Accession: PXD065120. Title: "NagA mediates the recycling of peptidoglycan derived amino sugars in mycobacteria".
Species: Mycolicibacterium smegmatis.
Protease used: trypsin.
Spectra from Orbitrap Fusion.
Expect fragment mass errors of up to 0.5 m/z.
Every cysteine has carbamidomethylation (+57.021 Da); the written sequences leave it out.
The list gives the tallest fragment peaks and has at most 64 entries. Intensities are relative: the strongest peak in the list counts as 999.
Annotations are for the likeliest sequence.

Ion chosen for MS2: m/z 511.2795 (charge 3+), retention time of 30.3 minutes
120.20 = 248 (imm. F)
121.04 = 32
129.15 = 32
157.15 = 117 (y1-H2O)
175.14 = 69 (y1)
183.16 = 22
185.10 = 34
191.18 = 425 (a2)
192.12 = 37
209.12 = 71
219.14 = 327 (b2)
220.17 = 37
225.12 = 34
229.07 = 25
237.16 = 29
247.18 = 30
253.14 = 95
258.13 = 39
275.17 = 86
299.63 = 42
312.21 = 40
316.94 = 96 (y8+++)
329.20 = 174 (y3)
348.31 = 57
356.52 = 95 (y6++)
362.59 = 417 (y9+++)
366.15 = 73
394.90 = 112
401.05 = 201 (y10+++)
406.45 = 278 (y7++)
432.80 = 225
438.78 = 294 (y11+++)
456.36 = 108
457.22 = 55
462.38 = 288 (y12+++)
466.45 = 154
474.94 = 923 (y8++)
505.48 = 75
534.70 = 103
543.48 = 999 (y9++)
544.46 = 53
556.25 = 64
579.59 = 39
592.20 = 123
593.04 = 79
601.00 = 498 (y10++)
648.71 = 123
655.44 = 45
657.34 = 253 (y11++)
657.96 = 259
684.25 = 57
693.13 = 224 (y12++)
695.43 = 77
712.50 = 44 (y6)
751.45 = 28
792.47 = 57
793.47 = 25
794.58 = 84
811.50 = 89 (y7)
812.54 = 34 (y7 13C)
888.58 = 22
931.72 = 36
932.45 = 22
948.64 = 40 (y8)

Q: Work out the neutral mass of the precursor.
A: 1530.817 Da, which is the difference m/z − 1.00728 multiplied by 3.

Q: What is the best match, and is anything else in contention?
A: FALDHHVNLRPGR [firm]

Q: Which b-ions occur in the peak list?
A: b2.